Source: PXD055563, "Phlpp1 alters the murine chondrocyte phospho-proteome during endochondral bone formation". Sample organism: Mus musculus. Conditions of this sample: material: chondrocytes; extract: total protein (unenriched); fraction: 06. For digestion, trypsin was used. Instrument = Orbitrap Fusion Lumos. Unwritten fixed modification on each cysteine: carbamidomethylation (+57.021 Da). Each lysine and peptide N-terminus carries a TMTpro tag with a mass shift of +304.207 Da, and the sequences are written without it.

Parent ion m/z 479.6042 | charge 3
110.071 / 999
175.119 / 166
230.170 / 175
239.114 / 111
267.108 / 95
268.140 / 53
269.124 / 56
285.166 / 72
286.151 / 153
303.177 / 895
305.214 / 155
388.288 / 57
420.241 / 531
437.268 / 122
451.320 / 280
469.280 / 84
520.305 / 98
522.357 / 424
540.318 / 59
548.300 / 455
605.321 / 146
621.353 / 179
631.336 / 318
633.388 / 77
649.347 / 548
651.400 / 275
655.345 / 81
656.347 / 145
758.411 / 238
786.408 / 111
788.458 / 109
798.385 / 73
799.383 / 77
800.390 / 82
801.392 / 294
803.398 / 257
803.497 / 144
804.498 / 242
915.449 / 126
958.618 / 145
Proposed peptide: DQTHEAK
Probability correct: 99%
Alternatives: nothing close
Molecular formula: C49[13C]14H103N13[15N]4O20 | Theoretical neutral mass: 1435.7916 Da | Mass error: -0.6 ppm | Explained intensity: 59% | Bonds covered: 6 of 6 | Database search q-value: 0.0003 | From protein: THO complex subunit 5 homolog (Thoc5, Q8BKT7) | Location: 114-120 | Neutral mass: 1435.791 Da | Residues the ladder does not order: none
Annotation:
immonium H 110.07
internal TH 239.11
internal HE 267.11
cleaved tag 305.21
b1 420.24
y1 451.32
a2 520.31
y2 522.36
b2 548.30
a3 621.35
b3-H2O 631.34
y3-H2O 633.39
b3 649.35
y3 651.40
a4 758.41
b4 786.41
y4 788.46
b5 915.45